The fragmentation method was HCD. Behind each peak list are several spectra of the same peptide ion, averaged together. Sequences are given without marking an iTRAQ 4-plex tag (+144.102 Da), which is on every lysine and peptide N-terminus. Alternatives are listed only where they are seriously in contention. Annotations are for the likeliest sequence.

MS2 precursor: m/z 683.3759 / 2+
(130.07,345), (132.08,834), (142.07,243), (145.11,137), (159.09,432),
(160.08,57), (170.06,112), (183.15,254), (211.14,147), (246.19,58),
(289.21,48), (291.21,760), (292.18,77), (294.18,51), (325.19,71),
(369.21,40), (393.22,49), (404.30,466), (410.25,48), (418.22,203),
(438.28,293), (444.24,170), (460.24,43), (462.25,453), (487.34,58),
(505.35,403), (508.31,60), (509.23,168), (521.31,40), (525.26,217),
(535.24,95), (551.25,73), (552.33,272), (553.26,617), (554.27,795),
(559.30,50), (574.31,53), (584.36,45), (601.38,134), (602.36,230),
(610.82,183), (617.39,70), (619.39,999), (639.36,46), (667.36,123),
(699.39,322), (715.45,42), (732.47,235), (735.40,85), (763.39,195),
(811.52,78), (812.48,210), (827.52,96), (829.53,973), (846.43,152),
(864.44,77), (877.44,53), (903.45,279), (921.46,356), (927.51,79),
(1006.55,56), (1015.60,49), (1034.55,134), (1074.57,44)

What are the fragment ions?
mz,ion
291.21,y1 +K
438.28,y2 +F
552.33,y3 +N
699.39,y4 +F
812.48,y5 +I
927.51,y6 +D
1074.57,y7 +F
292.18,b1 +F
554.27,b3 +FD
667.36,b4 +I
639.36,a4
145.11,intact tag

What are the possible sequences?
1. FFDIFNFK: 99%

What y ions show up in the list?
y1, y2, y3, y4, y5, y6 and y7.

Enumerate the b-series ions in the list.
b1, b3 and b4.

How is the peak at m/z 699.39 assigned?
The m/z 699.39 peak is y4, meaning the last 4 residues (FNFK), charge 1+.